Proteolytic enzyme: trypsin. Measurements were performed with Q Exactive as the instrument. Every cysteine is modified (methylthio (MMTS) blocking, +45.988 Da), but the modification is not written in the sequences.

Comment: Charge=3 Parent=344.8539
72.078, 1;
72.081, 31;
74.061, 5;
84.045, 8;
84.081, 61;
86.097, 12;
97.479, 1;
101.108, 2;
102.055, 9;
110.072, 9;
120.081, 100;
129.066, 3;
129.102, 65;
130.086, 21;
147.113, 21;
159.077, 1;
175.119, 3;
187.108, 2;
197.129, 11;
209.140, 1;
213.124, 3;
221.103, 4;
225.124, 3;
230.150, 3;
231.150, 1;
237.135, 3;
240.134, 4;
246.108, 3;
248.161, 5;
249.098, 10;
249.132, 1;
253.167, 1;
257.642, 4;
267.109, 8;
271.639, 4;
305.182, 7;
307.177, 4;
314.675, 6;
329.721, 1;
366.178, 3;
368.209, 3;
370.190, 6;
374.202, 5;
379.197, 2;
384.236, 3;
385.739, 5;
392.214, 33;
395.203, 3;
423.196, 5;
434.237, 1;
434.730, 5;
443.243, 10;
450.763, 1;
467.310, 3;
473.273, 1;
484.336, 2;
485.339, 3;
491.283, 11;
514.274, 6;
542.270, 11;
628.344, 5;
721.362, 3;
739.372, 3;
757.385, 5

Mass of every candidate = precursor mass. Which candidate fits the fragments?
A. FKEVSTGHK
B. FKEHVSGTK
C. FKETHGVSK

B, that is, FKEHVSGTK. Number of matched b and y ions: 7 for A, 13 for B and 7 for C.

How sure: 0.99
Matched peaks: Imm-F 120.08; y1-H2O 129.10; Imm-K-NH3 84.08; y4 392.21; Imm-V 72.08; y1-NH3 130.09; y1 147.11; y5 491.28; b4 542.27; int EH-H2O 249.10; y8++ 443.24; Imm-E 102.06; Imm-H 110.07; Imm-E-H2O 84.05; int EH 267.11; y3 305.18; y7-H2O++ 370.19; a4 514.27; y6++ 314.68; y6 628.34; y8-NH3++ 434.73; y1++ 74.06; y2 248.16; y7 757.39; y4-H2O 374.20; b4++ 271.64; int HV 237.14; int EHV 366.18; int KEH 395.20; y7-H2O 739.37; y2-H2O 230.15; int SGT 246.11; y7++ 379.20; Imm-K 101.11; int VS 187.11; int HV-CO 209.14; int GT 159.08; y5-H2O 473.27; y8-H2O++ 434.24